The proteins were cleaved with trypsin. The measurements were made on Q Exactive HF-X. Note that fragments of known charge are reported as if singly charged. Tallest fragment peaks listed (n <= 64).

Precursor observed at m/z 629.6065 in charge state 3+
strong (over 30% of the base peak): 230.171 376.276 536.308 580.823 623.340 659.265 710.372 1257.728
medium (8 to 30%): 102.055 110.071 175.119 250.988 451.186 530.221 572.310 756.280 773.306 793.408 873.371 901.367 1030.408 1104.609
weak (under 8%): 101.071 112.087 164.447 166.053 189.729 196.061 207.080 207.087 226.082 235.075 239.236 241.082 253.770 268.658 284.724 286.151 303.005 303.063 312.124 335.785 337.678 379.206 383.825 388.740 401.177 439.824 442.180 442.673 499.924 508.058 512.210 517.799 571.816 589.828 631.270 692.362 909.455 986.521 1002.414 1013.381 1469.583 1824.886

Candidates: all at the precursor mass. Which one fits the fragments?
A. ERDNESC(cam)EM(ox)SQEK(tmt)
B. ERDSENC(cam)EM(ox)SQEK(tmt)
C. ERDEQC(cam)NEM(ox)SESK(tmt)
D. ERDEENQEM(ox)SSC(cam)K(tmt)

(D)
The number of matched b and y ions is 4 for A, 4 for B, 5 for C and 14 for D.

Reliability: almost certain
Peak assignments: 376.276 is y1, 536.308 is y2, 268.658 is y2(2+), 623.340 is y3, 710.372 is y4, 286.151 is b2, 401.177 is b3, 530.221 is b4, 659.265 is b5, 773.306 is b6, 901.367 is b7, 451.186 is b7(2+), 1030.408 is b8, 756.280 is b12(2+), 692.362 is y4-18, 793.408 is y5-64, 512.210 is b4-18, 442.180 is b7-18(2+), 442.673 is b7-17(2+), 1013.381 is b8-17, 102.055 is a1, 631.270 is a5, 873.371 is a7, 1002.414 is a8, 207.080 is int M(ox)S-28, 235.075 is int M(ox)S, 101.071 is imm Q, 112.087 is imm R-17, 230.171 is intact tag